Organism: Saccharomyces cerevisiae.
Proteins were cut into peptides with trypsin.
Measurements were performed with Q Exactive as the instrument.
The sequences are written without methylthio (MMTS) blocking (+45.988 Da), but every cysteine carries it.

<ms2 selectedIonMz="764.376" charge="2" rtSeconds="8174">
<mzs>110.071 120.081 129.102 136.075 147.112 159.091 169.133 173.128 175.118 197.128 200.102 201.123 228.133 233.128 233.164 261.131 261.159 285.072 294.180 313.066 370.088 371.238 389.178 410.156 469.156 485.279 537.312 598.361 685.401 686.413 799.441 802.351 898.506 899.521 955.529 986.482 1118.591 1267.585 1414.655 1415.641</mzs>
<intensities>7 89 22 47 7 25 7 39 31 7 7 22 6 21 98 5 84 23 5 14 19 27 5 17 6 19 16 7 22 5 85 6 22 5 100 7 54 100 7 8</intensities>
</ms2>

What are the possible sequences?
IFCYGVNSLNPVR (prob. 99%)

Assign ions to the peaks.
y1 (175.118); y3 (371.238); y4 (485.279); y5 (598.361); y6 (685.401); y7 (799.441); y8 (898.506); y9 (955.529); y10 (1118.591); y11 (1267.585); y12 (1414.655); b2 (261.159); b3 (410.156); a2 (233.164); internal-PV-CO (169.133); internal-SL-CO (173.128); internal-PV (197.128); internal-SL (201.123); internal-LN (228.133); internal-CY-CO (285.072); internal-CY (313.066); internal-CYG (370.088); internal-CYGV (469.156); imm. F (120.081); imm. Y (136.075)

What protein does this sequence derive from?
Altered inheritance of mitochondria protein 9, mitochondrial (AIM9, P40053), residues 205 to 217.